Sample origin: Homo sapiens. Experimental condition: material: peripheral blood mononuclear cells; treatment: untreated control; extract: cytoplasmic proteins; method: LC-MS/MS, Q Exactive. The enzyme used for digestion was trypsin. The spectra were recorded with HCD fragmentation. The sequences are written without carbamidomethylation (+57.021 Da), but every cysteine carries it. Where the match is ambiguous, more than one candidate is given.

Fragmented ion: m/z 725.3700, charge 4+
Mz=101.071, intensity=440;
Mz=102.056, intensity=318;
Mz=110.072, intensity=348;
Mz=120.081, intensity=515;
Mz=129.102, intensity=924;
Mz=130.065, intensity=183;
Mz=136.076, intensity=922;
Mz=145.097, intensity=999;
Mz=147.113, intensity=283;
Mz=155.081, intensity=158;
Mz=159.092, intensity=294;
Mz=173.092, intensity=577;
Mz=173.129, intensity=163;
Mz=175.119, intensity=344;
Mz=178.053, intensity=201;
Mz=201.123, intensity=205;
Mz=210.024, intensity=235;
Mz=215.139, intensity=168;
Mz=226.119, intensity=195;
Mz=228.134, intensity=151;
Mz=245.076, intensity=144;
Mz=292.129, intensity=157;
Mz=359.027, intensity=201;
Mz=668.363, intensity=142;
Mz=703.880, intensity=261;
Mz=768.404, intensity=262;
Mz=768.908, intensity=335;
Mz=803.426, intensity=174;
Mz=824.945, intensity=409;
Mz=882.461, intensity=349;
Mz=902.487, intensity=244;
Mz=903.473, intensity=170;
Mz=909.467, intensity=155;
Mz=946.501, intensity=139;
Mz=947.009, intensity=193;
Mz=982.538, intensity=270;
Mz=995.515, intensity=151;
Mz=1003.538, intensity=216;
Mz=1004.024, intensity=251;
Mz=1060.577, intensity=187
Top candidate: TAEDYQALNKDIEAQLQHAGLREAGR picked at isotope +1
Probability correct: 0.90
Molecular formula: C122H197N39O43
Theoretical neutral mass: 2896.4427 Da
Share of listed intensity explained: 57%
Bond coverage: 9 of 25
Order taken from the database: T1-A2, E3-L8, Q15-G25
Peak annotations:
Mz=101.071, intensity=440, ann=imm. Q;
Mz=102.056, intensity=318, ann=imm. E;
Mz=110.072, intensity=348, ann=imm. H;
Mz=120.081, intensity=515, ann=?;
Mz=129.102, intensity=924, ann=?;
Mz=130.065, intensity=183, ann=?;
Mz=136.076, intensity=922, ann=imm. Y;
Mz=145.097, intensity=999, ann=a2;
Mz=147.113, intensity=283, ann=?;
Mz=155.081, intensity=158, ann=b2-H2O;
Mz=159.092, intensity=294, ann=?;
Mz=173.092, intensity=577, ann=b2;
Mz=173.129, intensity=163, ann=?;
Mz=175.119, intensity=344, ann=y1;
Mz=178.053, intensity=201, ann=?;
Mz=201.123, intensity=205, ann=?;
Mz=210.024, intensity=235, ann=?;
Mz=215.139, intensity=168, ann=?;
Mz=226.119, intensity=195, ann=?;
Mz=228.134, intensity=151, ann=internal LN;
Mz=245.076, intensity=144, ann=internal ED;
Mz=292.129, intensity=157, ann=internal YQ;
Mz=359.027, intensity=201, ann=?;
Mz=668.363, intensity=142, ann=y12++;
Mz=703.880, intensity=261, ann=y13++;
Mz=768.404, intensity=262, ann=y14++;
Mz=768.908, intensity=335, ann=y14++ 13C;
Mz=803.426, intensity=174, ann=?;
Mz=824.945, intensity=409, ann=y15++;
Mz=882.461, intensity=349, ann=y16++;
Mz=902.487, intensity=244, ann=?;
Mz=903.473, intensity=170, ann=?;
Mz=909.467, intensity=155, ann=?;
Mz=946.501, intensity=139, ann=y17++;
Mz=947.009, intensity=193, ann=y17++ 13C;
Mz=982.538, intensity=270, ann=?;
Mz=995.515, intensity=151, ann=?;
Mz=1003.538, intensity=216, ann=y18++;
Mz=1004.024, intensity=251, ann=?;
Mz=1060.577, intensity=187, ann=?